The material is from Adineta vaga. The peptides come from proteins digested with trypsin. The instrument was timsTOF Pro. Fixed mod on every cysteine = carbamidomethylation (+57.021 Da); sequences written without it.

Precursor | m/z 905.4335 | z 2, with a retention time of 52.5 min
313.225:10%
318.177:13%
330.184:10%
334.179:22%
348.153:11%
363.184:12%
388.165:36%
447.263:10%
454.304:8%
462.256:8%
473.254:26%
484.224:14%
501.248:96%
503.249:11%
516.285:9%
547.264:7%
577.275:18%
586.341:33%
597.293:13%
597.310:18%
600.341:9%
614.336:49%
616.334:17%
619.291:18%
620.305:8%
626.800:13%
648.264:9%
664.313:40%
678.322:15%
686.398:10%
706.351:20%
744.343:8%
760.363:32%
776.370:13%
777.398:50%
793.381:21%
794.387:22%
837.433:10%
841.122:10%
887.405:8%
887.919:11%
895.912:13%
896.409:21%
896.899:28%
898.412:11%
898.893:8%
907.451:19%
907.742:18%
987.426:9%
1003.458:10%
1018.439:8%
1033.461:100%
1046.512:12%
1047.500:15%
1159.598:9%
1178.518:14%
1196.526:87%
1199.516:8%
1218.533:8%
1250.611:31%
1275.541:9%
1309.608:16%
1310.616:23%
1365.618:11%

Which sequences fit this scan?
LCNLIYPEETMQGNK
P(correct): 0.99
Other candidates: nothing close

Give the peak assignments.
y3 (318.177); y5 (577.275); y6 (678.322); y9 (1033.461); y10 (1196.526); y11 (1309.608); b3 (388.165); b4 (501.248); b5 (614.336); b6 (777.398); y10-H2O (1178.518); b4-NH3 (484.224); b5-NH3 (597.310); b6-NH3 (760.363); a4 (473.254); a5 (586.341); int(IYPE) (503.249); y11 13C (1310.616)

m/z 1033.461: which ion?
m/z 1033.461, ion y9, the last 9 residues (PEETMQGNK), charge 1+.

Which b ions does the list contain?
b3, b4, b5 and b6.

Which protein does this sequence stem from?
UBR-type domain-containing protein (EDS130_LOCUS17838, A0A814L2P8, Adineta ricciae), residues 4030 to 4044 (shared; other genes: 9).